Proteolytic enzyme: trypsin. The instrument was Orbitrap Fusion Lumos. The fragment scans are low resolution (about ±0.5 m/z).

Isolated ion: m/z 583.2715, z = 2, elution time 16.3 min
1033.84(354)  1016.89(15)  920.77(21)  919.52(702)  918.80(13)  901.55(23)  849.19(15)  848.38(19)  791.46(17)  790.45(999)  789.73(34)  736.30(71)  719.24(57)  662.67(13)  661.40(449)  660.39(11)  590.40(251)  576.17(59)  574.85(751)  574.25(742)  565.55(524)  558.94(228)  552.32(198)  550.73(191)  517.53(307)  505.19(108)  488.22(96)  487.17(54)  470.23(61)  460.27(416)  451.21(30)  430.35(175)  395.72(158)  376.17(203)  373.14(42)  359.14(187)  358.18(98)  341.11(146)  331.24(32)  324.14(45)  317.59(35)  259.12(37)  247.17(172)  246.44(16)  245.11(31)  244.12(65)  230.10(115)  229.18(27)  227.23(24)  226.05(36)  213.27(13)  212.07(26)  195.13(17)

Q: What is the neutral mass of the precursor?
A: Taking the proton mass 1.00728 off the m/z and then multiplying by 2 gives 1164.528 Da.

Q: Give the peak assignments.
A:
- y2-H2O, 229.18
- y2-NH3, 230.10
- y2, 247.17
- y3-H2O, 358.18
- y3-NH3, 359.14
- y3, 376.17
- b2, 430.35
- y4-H2O, 487.17
- y4-NH3, 488.22
- y4, 505.19
- precursor-H2O^2, 574.25
- y5, 576.17
- b3, 590.40
- b4, 661.40
- y6-NH3, 719.24
- y6, 736.30
- b5, 790.45
- b5 13C, 791.46
- b6-H2O, 901.55
- b6, 919.52

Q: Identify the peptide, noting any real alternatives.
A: [TMT6plex]-SLC[Carbamidomethyl]AEENN
Confidence: 99%

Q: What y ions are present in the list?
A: y2, y3, y4, y5 and y6.

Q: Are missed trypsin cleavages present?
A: Missed sites: 0.